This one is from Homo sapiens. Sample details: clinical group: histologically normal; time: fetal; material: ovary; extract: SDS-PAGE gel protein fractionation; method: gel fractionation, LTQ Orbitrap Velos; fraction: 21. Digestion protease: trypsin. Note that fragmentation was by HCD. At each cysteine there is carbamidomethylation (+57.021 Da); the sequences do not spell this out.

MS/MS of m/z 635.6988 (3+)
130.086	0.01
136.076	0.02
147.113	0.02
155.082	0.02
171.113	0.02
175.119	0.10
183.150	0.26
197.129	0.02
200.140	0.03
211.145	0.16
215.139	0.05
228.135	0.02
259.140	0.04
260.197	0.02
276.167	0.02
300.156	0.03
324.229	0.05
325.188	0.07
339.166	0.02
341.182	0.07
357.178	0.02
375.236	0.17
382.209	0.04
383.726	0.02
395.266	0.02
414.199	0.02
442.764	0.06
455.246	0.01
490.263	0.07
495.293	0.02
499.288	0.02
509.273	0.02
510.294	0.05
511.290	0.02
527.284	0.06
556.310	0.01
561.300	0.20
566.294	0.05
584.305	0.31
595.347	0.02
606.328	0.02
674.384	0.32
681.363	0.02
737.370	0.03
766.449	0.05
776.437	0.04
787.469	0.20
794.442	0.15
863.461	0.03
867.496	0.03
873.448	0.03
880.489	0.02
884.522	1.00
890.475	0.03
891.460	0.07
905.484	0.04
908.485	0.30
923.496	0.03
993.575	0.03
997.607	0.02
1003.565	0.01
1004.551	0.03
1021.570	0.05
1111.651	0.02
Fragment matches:
175.119: y1
276.167: y2
375.236: y3
490.263: y4
561.300: y5
674.384: y6
787.469: y7
884.522: y8
442.764: y8++
997.607: y9
1111.651: y10
171.113: b1
300.156: b2
357.178: b3
414.199: b4
527.284: b5
584.305: b6
681.363: b7
341.182: b7++
794.442: b8
908.485: b9
1021.570: b10
511.290: b10++
259.140: y2-NH3
867.496: y8-NH3
766.449: y15-NH3++
339.166: b3-H2O
509.273: b5-H2O
566.294: b6-H2O
776.437: b8-H2O
890.475: b9-H2O
891.460: b9-NH3
1003.565: b10-H2O
1004.551: b10-NH3
499.288: a5
556.310: a6
880.489: a9
993.575: a10
155.082: int. GP
183.150: int. PL-CO
200.140: int. LN-CO
211.145: int. PL
228.135: int. LN
324.229: int. IPL
325.188: int. PLN
382.209: int. GPLN
395.266: int. PLLA
510.294: int. PLLAD
Proposed peptide: (ac)-KEGGLGPLNIPLLADVTR
How sure: 99%
Modified residues: acetylation on the N-terminus; Formula: C85H145N23O26; Theoretical neutral mass: 1904.0731 Da; Cleavages seen: 17 of 17; Organism: Homo sapiens